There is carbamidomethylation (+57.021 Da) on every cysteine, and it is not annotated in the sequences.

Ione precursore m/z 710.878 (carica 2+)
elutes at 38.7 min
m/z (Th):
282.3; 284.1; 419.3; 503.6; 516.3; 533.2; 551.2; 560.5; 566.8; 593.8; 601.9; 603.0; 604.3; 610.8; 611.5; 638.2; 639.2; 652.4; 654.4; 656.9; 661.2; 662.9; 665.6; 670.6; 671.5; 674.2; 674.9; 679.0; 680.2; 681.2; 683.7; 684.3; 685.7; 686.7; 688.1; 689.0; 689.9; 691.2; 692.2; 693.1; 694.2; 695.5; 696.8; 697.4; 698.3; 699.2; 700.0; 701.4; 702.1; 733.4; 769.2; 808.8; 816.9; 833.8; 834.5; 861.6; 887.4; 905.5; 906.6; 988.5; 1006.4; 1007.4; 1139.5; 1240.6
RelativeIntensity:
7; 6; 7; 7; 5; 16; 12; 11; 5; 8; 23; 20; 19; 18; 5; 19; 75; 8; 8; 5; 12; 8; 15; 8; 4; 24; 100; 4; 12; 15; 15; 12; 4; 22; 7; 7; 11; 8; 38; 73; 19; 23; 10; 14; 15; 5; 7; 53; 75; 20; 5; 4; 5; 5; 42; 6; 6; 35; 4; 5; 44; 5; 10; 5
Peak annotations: y2 +TR[Label:13C(6)] 282.3, y3 +H 419.3, y4 +N 533.2, y5 +A 604.3, y6 +E 733.4, y7 +T 834.5, y8 +A 905.5, y9 +T 1006.4, y9 2+ 503.6, y10 2+ +L 560.5, y11 2+ +T 610.8, y12 2+ +S 654.4, b5 516.3, b11 1139.5, b12 +T 1240.6, y8-H2O 887.4, y9-H2O 988.5, y11-H2O 2+ 601.9, b3-H2O 284.1, p-H2O 2+ 702.1, y8 M+1 906.6, y9 M+1 1007.4
Best candidate: LSTLTATEANHTR[Label:13C(6)] (almost certain)
Modifications: a heavy SILAC label on R13
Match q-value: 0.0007
Measured neutral mass: 1419.741 Da
Order taken from the database: none

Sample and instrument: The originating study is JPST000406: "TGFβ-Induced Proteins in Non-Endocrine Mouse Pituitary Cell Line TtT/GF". The sample was taken from Mus musculus. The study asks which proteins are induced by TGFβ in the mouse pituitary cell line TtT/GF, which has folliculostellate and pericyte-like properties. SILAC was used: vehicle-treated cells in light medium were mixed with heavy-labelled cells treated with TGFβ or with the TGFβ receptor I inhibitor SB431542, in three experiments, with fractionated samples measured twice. Experimental condition: strain: TtT/GF; material: cultured cells; silac mix: vehicle (light) and TGFβ (heavy); fraction: fraction 15. Enzyme: trypsin. The instrument was LTQ Orbitrap. MS2 resolution: low (0.5 m/z tolerance).